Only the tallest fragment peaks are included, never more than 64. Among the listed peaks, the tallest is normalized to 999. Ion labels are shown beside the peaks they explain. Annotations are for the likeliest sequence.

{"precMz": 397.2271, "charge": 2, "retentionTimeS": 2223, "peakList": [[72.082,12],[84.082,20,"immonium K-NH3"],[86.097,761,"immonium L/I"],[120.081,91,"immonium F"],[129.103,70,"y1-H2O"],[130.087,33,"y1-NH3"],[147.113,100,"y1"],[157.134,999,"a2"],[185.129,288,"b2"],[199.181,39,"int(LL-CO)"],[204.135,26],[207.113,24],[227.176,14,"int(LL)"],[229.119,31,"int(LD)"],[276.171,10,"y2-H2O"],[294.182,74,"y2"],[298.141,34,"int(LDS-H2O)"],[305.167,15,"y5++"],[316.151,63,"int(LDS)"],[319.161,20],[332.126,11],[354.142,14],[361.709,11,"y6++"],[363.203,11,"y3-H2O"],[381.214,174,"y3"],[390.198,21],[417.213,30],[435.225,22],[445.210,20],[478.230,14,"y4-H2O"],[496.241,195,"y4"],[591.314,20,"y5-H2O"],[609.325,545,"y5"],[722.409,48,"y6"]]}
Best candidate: ALLDSFK
Estimated confidence: 99%
PTMs: none; Molecular formula: C37H60N8O11; Monoisotopic mass: 792.4382 Da; Error: +1.9 ppm; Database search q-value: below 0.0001; Protein: ATP synthase subunit alpha (atpA, Q7NA92); Protein positions: 502-508; Residues whose order the peaks leave open: none

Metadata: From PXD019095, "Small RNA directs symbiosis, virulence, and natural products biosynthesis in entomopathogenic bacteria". Taxonomy: Photorhabdus laumondii. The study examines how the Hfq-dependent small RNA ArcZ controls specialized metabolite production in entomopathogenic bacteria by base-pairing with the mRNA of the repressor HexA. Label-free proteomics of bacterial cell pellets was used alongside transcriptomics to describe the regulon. Protease used: trypsin. The mass spectrometer used for acquisition was Q Exactive.